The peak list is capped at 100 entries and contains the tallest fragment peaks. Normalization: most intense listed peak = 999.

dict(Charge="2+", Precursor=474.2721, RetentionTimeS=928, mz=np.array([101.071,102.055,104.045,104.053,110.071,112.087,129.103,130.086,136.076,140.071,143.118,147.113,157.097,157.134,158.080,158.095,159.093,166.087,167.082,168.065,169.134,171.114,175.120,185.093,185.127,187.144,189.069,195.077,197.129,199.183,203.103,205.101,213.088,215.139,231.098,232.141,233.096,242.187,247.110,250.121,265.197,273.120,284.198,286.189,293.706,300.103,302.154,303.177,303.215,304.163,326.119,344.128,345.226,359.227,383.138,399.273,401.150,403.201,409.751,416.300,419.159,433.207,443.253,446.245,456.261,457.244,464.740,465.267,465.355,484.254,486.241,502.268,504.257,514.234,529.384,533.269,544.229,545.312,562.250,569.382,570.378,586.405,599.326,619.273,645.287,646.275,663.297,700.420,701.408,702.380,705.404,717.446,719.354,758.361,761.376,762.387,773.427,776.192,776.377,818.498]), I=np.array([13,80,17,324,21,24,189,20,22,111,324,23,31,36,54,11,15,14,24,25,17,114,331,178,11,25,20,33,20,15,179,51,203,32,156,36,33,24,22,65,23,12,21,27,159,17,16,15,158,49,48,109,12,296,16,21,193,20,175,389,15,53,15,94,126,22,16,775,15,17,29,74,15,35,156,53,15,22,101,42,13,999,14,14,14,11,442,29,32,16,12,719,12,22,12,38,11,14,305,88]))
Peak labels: y1+ +R (175.120), y2+ +K (303.215), y3+ +L (416.300), y4+ +L (529.384), y4++ (265.197), y5+ +G (586.405), y5++ (293.706), y6+ +M (717.446), y6++ (359.227), y7+ +T (818.498), y7++ (409.751), b2+ +ET (231.098), b4+ +MG (419.159), b7+ +LLK (773.427), y1-NH3+ (158.095), y2-NH3+ (286.189), y3-NH3+ (399.273), y5-NH3+ (569.382), y6-NH3+ (700.420), b2-H2O+ (213.088), b3-H2O+ (344.128), b4-H2O+ (401.150), b5-H2O+ (514.234), a1+ (102.055), a2+ (203.103), prec-H2O++ (465.267), internal MG (189.069), internal TM-CO (205.101), internal TM (233.096), internal LK (242.187), internal MGL (302.154), internal TMGL (403.201), Imm-M (104.053), Imm-R-NH3 (112.087)
Proposed peptide: ETMGLLKR (99%)
Chemical formula: C40H74N12O12S
Calculated mass: 946.5270 Da
Precursor mass error: +2.8 ppm
Explained intensity: 64%
Bond coverage: 7 of 7
Protein match: DUF4194 domain-containing protein (SAMN02745219_02384, A0A1M6IP46)
Another precursor seems to contribute: GLITEEER [z=2] - b2+ (171.114), b3+ (284.198), y2+ (304.163), y3+ (433.207), y4+ (562.250), y5+ (663.297), y6+ (776.377)

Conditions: Biological source: Desulfofundulus sp. TPOSR. Experimental condition: strain: TPOSR (DSM 110707); genome: GCF_011393055.1; material: cells; treatment: lactate (20 mM) as electron donor; time: mid-exponential phase. Peptides were generated by digestion with trypsin. Spectra were recorded on Orbitrap Exploris 480 using HCD fragmentation.